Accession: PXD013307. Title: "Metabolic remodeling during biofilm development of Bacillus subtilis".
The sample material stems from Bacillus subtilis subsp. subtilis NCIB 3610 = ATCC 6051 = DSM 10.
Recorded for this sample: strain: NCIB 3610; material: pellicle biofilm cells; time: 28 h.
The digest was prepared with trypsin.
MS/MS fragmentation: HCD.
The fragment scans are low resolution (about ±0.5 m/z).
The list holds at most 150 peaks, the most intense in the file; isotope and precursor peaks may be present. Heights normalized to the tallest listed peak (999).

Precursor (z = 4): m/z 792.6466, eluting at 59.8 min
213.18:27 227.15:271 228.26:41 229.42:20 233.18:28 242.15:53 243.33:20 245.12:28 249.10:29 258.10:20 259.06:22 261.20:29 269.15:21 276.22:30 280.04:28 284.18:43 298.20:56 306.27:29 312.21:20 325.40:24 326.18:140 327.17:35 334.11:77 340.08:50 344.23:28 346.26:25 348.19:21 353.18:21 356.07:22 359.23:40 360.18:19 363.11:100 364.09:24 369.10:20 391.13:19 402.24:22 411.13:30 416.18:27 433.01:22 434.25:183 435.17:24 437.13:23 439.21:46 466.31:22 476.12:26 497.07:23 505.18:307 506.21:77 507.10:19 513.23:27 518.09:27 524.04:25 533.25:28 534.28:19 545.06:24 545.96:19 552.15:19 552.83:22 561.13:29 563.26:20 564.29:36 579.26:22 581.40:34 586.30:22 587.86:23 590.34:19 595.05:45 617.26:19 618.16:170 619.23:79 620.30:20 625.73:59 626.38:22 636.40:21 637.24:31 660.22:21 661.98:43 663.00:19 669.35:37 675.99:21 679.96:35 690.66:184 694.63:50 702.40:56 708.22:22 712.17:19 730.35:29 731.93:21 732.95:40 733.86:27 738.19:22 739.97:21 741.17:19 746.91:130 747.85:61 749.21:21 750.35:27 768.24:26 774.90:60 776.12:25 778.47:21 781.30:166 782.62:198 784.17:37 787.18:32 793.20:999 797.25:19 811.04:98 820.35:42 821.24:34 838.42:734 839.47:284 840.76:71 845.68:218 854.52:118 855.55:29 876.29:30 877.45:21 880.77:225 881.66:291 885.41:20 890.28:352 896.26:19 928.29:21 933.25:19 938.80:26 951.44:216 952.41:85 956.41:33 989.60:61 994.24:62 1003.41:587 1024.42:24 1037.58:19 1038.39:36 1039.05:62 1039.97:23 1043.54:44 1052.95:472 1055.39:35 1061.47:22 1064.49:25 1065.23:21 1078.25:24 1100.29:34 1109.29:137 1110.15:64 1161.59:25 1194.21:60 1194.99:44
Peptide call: FWVAEHHNNDEIAGSAPEVLLGYLAASTR [confident]
PTMs: none | Molecular formula: C142H211N39O44 | Mass error: +3.2 ppm | Intensity explained: 44% | Bond coverage: 13 of 28 | Protein: N-acetyl-S-alkylcysteine monooxygenase (cmoO, O34846) | Protein positions: 40-68 | Taxon: Bacillus subtilis | Stretches of unproven order: F1-W2, V3-I12, P17-V19, L21-G22, S27-R29
What each peak is: 838.42 (y8 or y17++), 1003.41 (b18++ or b8-H2O), 1052.95 (b19++), 890.28 (b16++), 505.18 (y5), 880.77 (b16-H2O++), 951.44 (y9), 782.62 (b13++), 434.25 (y4), 618.16 (y6), 781.30 (y7), 1109.29 (b20++), 746.91 (b12++), 854.52 (b15++), 363.11 (y3), 811.04 (b14++), 952.41 (y9 M+1), 619.23 (y6 M+1), 506.21 (y5 M+1), 334.11 (b2), 774.90 (y15++), 1194.21 (b22++), 1064.49 (y10), 364.09 (y3 M+1), 435.17 (y4 M+1)